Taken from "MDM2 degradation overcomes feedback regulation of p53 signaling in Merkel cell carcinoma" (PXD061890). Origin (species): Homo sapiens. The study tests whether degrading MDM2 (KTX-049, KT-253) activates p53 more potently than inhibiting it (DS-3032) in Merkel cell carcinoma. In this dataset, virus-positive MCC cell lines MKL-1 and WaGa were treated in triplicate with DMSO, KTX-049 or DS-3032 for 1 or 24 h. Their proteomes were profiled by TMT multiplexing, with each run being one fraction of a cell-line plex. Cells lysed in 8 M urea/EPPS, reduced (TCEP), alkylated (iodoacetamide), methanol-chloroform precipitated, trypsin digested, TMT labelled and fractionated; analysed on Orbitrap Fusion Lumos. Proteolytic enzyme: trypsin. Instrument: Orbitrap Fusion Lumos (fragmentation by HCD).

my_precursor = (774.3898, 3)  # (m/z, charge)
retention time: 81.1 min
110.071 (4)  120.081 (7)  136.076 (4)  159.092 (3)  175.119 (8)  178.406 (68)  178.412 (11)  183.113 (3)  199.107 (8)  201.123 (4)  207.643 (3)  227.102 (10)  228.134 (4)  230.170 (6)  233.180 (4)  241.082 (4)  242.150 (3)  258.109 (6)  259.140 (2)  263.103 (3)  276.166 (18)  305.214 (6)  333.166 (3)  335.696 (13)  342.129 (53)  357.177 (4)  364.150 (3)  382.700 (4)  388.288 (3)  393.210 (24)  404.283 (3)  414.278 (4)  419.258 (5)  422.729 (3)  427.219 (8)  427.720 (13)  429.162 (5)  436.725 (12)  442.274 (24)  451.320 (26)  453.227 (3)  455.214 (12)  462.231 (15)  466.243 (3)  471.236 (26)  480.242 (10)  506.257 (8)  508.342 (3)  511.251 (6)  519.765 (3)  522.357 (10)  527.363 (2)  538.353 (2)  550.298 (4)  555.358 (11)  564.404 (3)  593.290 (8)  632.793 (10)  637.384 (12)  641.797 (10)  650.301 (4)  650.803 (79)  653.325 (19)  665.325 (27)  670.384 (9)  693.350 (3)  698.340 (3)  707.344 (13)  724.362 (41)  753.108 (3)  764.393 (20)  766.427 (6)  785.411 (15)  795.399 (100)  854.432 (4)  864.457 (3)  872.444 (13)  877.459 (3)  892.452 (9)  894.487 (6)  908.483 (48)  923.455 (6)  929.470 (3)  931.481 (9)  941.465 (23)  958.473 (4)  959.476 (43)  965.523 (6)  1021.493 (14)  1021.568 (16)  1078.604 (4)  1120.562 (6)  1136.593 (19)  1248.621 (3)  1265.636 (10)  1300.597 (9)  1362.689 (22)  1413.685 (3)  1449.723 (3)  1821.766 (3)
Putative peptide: [TMTpro]-HIDDSSPEDLIAAFTETR
Estimated confidence: 0.99
PTMs: a TMTpro tag on the N-terminus
Formula: C94[13C]7H158N24[15N]2O36
Calculated mass: 2320.1508 Da
Error: -1.4 ppm
Share of listed intensity explained: 68%
Backbone bonds with an ion: 16 of 17
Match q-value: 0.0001
Organism: Homo sapiens
Order taken from the database: T15-E16
Interpreted peaks: 175.119 (y1) | 276.166 (y2) | 506.257 (y4) | 653.325 (y5) | 724.362 (y6) | 795.399 (y7) | 908.483 (y8) | 1021.568 (y9) | 1136.593 (y10) | 1265.636 (y11) | 1362.689 (y12) | 1449.723 (y13) | 442.274 (b1) | 555.358 (b2) | 670.384 (b3) | 335.696 (b3^2) | 785.411 (b4) | 393.210 (b4^2) | 872.444 (b5) | 436.725 (b5^2) | 959.476 (b6) | 480.242 (b6^2) | 593.290 (b8^2) | 1300.597 (b9) | 650.803 (b9^2) | 1413.685 (b10) | 707.344 (b10^2) | 259.140 (y2-NH3) | 1248.621 (y11-NH3) | 854.432 (b5-H2O) | 427.720 (b5-H2O^2) | 941.465 (b6-H2O) | 471.236 (b6-H2O^2) | 519.765 (b7-H2O^2) | 641.797 (b9-H2O^2) | 698.340 (b10-H2O^2) | 414.278 (a1) | 527.363 (a2) | 931.481 (a6) | 199.107 (int(PE-CO)) | 227.102 (int(PE)) | 342.129 (int(PED)) | 429.162 (int(SPED)) | 455.214 (int(PEDL)) | 110.071 (imm(H)) | 120.081 (imm(F)) | 305.214 (whole tag)